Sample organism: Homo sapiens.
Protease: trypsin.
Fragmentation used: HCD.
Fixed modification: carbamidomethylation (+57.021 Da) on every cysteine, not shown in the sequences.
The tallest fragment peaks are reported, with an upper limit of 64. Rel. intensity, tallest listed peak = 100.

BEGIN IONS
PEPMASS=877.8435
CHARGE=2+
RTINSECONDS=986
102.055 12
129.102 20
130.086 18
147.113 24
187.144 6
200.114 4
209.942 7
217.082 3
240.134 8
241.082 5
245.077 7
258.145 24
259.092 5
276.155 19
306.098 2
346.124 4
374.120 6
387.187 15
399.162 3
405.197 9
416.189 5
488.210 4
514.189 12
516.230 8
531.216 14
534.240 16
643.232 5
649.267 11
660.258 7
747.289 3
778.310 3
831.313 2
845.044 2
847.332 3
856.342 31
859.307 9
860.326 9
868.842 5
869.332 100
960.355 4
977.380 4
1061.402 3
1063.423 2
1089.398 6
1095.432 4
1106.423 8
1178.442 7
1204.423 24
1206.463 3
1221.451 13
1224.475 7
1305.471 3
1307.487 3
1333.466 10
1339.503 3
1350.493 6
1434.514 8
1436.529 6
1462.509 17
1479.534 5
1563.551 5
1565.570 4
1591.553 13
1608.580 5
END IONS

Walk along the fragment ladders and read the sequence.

Precursor: m/z 877.8435; charge: 2+; neutral mass: 1753.672 Da.

y ladder, starting at 19.018 for water plus a proton, read from the C-terminus:
y1 147.113: +128.095 = K
y2 276.155: +129.042 = E
y3 405.197: +129.042 = E
y4 534.240: +129.043 = E
y5 649.267: +115.027 = D
y6 778.310: +129.043 = E
y 1095.432: +317.122 = a gap (could be M + W, in either order)
y 1224.475: +129.043 = E
y 1339.503: +115.028 = D
From the end of the y ladder to the whole peptide (MH+): 415.18 = a gap, left open

b fragments, read from the N-terminus, starting with one proton (1.007):
b 200.114: +199.107 = a gap (could be A + Q, in either order)
b 416.189: +216.075 = a gap (could be D + T, or E + S, in either order)
b 531.216: +115.027 = D
b 660.258: +129.042 = E
b 747.289: +87.031 = S
b 977.380: +230.091 = a gap (could be E + T, or M + V, in either order)
b 1106.423: +129.043 = E
b 1221.451: +115.028 = D
b 1350.493: +129.042 = E
b 1479.534: +129.041 = E
b 1608.580: +129.046 = E
Subtracting water and the last b ion from MH+: 128.09 = K

Result: [199.107 Da][216.075 Da]DES[230.091 Da]EDEEEK, incomplete where a mass is shown.

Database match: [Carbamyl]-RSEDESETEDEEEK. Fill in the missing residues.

199.107 = [Carbamyl]-R (calculated 199.107)
216.075 = SE (calculated 216.075)
230.091 = ET (calculated 230.090)
The whole peptide comes to 1753.676 Da, against 1753.672 measured.

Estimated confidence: 0.99
Labelled peaks: imm E = 102.055 | y1-18 = 129.102 | y1-17 = 130.086 | y1 = 147.113 | b1 = 200.114 | int. SE = 217.082 | int. EE-18 = 241.082 | int. ED = 245.077 | y2-18 = 258.145 | int. EE = 259.092 | y2 = 276.155 | int. ESE = 346.124 | int. EDE = 374.120 | y3-18 = 387.187 | b3-17 = 399.162 | y3 = 405.197 | b3 = 416.189 | b4-17 = 514.189 | y4-18 = 516.230 | b4 = 531.216 | y4 = 534.240 | b5-17 = 643.232 | y5 = 649.267 | b5 = 660.258 | b6 = 747.289 | y6 = 778.310 | b7-17 = 859.307 | precursor-18(2+) = 868.842 | precursor-17(2+) = 869.332 | b8-17 = 960.355 | b8 = 977.380 | b9-17 = 1089.398 | y9 = 1095.432 | b9 = 1106.423 | b10-17 = 1204.423 | y10-18 = 1206.463 | b10 = 1221.451 | y10 = 1224.475 | b11-17 = 1333.466 | y11 = 1339.503 | b11 = 1350.493 | b12-17 = 1462.509 | b12 = 1479.534 | b13-17 = 1591.553 | b13 = 1608.580